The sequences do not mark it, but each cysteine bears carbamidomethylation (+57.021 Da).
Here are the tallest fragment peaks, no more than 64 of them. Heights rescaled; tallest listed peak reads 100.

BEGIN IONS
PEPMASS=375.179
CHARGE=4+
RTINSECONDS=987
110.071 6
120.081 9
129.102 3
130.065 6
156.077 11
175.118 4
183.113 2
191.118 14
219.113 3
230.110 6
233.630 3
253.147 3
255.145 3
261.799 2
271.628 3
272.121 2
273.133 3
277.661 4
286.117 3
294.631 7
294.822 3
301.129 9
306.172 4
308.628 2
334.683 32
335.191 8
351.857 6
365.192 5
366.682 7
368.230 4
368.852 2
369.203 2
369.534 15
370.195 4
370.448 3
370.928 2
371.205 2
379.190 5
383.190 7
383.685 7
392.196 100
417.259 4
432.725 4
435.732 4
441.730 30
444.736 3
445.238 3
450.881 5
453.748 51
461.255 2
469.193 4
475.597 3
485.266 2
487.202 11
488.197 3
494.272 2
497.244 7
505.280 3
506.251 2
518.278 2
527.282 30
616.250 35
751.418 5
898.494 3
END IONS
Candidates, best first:
#1 HYWEVDGGHNKR (firm, 99%)
Chemical formula: C66H92N22O19
Calculated mass: 1496.6909 Da
Intensity explained: 50%
Bonds covered: 9 of 11
Precursor neutral mass: 1496.687 Da
Residues whose order the peaks leave open: H1-Y2, N10-K11
Explained peaks:
y1 +R: 175.12
y3 +NK: 417.26
y4(2+) +H: 277.66
y5(2+) +G: 306.17
y6(2+) +G: 334.68
y7(2+) +D: 392.20
y7(3+): 261.80
y8(2+) +V: 441.73
y8(3+): 294.82
y9(2+) +E: 506.25
b2 +HY: 301.13
b4 +WE: 616.25
b4(2+): 308.63
y7-H2O(2+): 383.19
y7-NH3(2+): 383.69
y8-H2O(2+): 432.73
y9-H2O(2+): 497.24
b3-H2O: 469.19
a2: 273.13
int VDG: 272.12
imm. H: 110.07

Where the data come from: Sample details: run type: standard. The peptide ions were fragmented by HCD. The peptides are synthetic standards.